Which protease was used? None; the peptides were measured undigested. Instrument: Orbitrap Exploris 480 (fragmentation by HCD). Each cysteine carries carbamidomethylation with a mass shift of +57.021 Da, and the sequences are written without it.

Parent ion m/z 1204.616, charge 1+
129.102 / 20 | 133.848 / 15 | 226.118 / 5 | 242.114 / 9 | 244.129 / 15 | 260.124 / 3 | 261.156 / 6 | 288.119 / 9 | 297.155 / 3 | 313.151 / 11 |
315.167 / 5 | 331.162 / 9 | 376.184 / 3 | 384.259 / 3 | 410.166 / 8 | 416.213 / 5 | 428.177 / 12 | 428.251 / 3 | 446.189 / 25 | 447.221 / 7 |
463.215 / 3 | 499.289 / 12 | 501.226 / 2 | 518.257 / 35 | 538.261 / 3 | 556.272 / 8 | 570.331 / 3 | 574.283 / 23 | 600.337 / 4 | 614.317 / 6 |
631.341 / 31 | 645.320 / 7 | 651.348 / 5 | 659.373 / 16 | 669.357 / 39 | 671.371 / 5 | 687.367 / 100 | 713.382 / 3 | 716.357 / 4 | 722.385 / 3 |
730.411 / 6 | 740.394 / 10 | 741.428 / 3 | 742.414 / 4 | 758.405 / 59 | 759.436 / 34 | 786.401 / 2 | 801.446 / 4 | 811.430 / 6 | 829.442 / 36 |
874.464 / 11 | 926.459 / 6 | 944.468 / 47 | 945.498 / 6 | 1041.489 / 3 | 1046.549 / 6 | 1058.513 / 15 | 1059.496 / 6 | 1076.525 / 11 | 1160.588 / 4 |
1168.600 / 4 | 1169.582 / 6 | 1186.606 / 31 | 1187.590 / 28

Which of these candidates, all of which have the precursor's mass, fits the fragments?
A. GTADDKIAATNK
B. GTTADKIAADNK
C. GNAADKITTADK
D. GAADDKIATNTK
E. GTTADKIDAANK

(B)

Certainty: 99%
Peak identities: 129.102 (y1-H2O), 244.129 (int(DK)), 260.124 (b3), 261.156 (y2), 288.119 (int(TAD)), 315.167 (int(ADK)), 331.162 (b4), 376.184 (y3), 384.259 (int(KIAA)), 416.213 (int(TADK)), 428.251 (int(ADKI)), 446.189 (b5), 447.221 (y4), 518.257 (y5), 556.272 (b6-H2O), 574.283 (b6), 614.317 (y6-NH3), 631.341 (y6), 659.373 (a7), 669.357 (b7-H2O), 687.367 (b7), 730.411 (a8), 740.394 (b8-H2O), 741.428 (y7-H2O), 742.414 (y7-NH3), 758.405 (b8), 759.436 (y7), 801.446 (a9), 811.430 (b9-H2O), 829.442 (b9), 874.464 (y8), 926.459 (b10-H2O), 944.468 (b10), 945.498 (y9), 1041.489 (b11-NH3), 1046.549 (y10), 1058.513 (b11), 1186.606 (prec-H2O), 1187.590 (prec-NH3)